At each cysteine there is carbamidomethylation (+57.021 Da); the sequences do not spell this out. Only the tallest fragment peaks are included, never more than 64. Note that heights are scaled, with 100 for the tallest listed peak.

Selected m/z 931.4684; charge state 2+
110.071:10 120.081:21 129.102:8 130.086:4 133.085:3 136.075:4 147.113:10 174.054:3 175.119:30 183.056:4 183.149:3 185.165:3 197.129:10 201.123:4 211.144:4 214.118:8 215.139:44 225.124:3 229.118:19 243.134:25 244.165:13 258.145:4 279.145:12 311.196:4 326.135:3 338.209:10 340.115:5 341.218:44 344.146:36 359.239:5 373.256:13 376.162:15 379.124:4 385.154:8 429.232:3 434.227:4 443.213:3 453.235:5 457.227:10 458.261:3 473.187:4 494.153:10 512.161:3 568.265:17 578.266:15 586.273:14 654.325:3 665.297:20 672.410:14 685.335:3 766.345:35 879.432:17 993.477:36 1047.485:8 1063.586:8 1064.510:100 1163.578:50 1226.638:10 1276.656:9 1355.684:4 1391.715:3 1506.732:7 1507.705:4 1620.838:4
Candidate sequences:
#1 EILDDLVANLTSGQW[+31.9898]R [0.90]
Molecular formula: C80H128N22O29
Intensity explained: 65%
Cleavages seen: 11 of 15
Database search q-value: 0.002
Neutral mass: 1860.922 Da
Annotation: y(9) at 1064.51, y(10) at 1163.58, a(2) at 215.14, y(8) at 993.48, internal LDD at 344.15, y(6) at 766.35, y(1) at 175.12, b(2) at 243.13, y(5) at 665.30, internal LD at 229.12, y(7) at 879.43, b(5)-18 at 568.27, y(2)-17 at 376.16, y(4) at 578.27, b(5) at 586.27, internal ILDD at 457.23, b(3)-18 at 338.21, y(11) at 1276.66, y(9)-17 at 1047.49, y(13) at 1506.73, b(4)-18 at 453.24, internal LD-28 at 201.12, b(2)-18 at 225.12, internal DDLV at 443.21

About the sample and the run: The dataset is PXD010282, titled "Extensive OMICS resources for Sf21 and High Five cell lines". Organisms in this study: Spodoptera frugiperda and Trichoplusia ni. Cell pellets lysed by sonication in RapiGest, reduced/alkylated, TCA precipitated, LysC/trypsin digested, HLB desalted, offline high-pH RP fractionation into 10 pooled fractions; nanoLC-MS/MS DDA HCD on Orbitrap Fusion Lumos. The sample: strain: Sf21; material: cells; extract: tryptic peptides, high pH reversed-phase prefractionated; method: MaxQuant Andromeda peak list, HCD FTMS. Digested with trypsin. These are deconvoluted peaks, so an ion of higher charge, the precursor included, can appear at its 1+ m/z.